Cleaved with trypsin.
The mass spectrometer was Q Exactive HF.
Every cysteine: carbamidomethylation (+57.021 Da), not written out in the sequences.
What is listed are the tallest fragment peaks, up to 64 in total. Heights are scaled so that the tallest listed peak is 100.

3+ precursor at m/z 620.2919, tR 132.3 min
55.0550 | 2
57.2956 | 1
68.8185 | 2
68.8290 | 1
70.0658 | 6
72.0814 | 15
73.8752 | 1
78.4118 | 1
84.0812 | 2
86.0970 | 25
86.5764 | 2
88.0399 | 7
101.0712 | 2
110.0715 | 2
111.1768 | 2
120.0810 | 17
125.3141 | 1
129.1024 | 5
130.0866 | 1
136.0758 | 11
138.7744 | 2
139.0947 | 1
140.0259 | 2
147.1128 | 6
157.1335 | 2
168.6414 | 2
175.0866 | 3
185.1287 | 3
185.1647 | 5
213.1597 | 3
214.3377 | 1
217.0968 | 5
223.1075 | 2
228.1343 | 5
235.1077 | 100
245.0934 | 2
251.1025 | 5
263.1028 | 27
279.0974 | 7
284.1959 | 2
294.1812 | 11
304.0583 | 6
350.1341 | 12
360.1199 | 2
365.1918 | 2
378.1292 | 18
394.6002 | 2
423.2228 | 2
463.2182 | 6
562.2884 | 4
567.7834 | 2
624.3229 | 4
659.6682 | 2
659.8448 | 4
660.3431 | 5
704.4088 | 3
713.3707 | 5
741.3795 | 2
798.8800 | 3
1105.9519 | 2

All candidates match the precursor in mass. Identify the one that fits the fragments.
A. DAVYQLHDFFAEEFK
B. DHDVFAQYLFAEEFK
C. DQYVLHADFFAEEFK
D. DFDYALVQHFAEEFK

Option D.

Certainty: almost certain, 99%
Peak annotations:
147.1128	y1
294.1812	y2
423.2228	y3
567.7834	y9²⁺
624.3229	y10²⁺
659.8448	y11²⁺
741.3795	y12²⁺
798.8800	y13²⁺
263.1028	b2
378.1292	b3
129.1024	y1-H2O
130.0866	y1-NH3
245.0934	b2-H2O
360.1199	b3-H2O
88.0399	a1
235.1077	a2
350.1341	a3
157.1335	int AL-CO
185.1287	int AL
185.1647	int LV-CO
213.1597	int LV
228.1343	int VQ
251.1025	int DY-CO
279.0974	int DY
284.1959	int ALV
365.1918	int VQH
463.2182	int DYAL
72.0814	imm V
84.0812	imm K-NH3
86.0970	imm L/I
101.0712	imm Q
110.0715	imm H
120.0810	imm F
136.0758	imm Y
660.3431	y11²⁺ 13C